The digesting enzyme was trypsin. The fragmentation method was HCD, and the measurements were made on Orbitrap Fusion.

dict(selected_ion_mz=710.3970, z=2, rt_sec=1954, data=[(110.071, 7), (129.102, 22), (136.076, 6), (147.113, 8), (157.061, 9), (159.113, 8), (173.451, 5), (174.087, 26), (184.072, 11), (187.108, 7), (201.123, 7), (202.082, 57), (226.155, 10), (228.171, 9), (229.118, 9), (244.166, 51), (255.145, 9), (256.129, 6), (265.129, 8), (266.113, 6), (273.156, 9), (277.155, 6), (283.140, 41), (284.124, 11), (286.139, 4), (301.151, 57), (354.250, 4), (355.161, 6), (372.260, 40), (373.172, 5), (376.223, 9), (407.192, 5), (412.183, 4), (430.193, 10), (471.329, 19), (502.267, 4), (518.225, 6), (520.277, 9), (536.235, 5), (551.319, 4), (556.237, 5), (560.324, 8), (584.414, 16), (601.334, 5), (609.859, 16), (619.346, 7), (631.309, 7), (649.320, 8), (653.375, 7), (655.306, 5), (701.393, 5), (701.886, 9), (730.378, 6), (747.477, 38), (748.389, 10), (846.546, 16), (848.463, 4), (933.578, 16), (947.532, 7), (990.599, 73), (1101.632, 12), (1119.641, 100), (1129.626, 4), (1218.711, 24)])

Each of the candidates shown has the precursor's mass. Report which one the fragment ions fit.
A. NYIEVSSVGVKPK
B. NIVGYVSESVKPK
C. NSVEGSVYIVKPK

Selected: C, NSVEGSVYIVKPK. Matched fragment ions of the b and y series: 5 for A, 5 for B and 17 for C.

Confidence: 99%
Fragment annotation:
1119.641 y10
990.599 y9
202.082 b2
301.151 b3
244.166 y2
283.140 b3-H2O
372.260 y3
747.477 y6
174.087 a2
1218.711 y11
129.102 y1-H2O
471.329 y4
846.546 y7
609.859 y11²⁺
933.578 y8
584.414 y5
1101.632 y10-H2O
284.124 b3-NH3
184.072 b2-H2O
430.193 b4
226.155 y2-H2O
273.156 a3
228.171 VK internal
229.118 VE internal
701.886 p-NH3²⁺
376.223 VYI internal
159.113 SV-CO internal
147.113 y1
560.324 y10²⁺
653.375 y12²⁺
187.108 SV internal
201.123 VE-CO internal
136.076 imm(Y)
277.155 YI internal
701.393 p-H2O²⁺
556.237 b6-H2O
407.192 GSVY internal
655.306 b7-H2O
373.172 SVEG internal
551.319 y10-H2O²⁺
412.183 b4-H2O
286.139 VEG internal
354.250 y3-H2O